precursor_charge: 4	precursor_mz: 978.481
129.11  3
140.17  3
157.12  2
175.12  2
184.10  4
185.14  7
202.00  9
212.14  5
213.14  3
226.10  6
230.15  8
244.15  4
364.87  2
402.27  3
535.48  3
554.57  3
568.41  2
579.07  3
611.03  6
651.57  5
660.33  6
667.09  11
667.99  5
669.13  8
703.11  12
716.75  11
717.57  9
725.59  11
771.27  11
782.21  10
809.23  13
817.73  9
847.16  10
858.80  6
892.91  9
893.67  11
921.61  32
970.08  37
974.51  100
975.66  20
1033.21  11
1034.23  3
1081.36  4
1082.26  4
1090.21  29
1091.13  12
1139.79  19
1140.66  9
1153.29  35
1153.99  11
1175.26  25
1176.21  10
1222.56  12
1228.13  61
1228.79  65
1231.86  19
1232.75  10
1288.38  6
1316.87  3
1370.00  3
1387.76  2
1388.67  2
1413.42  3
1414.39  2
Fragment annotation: {"y1": 175.12, "y3": 402.27, "y6++": 364.87, "y11++": 667.09, "y15++": 847.16, "y18++": 1033.21, "y19++": 1090.21, "y20++": 1139.79, "y21++": 1175.26, "y22++": 1231.86, "y23++": 1288.38, "y24++": 1370.00, "y25++": 1413.42, "y30+++": 1153.29, "y32+++": 1228.13, "b2": 230.15, "b11++": 669.13, "b12++": 725.59, "b13++": 782.21, "b14++": 817.73, "y1-H2O": 157.12, "b2-H2O": 212.14, "a2 or y3++": 202.00, "y22-H2O++ or y32-NH3+++": 1222.56}
ID: QTPQPLRHQSYILAVNDQETGSDTTCWLPNDARR
ID confidence: very high
Modifications: none
Elemental formula: C166H260N52O56S
Share of listed intensity explained: 40%
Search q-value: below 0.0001

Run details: The material is from Mus musculus. Conditions of this sample: strain: TX1072 female embryonic stem cell line or derived clone; material: embryonic stem cell nuclear extract; extract: anti-FLAG immunoprecipitation, on-bead digest. Proteolytic enzyme: trypsin. Fragment spectra were generated by HCD and measured on Orbitrap Fusion. Fragment tolerance: 0.5 m/z.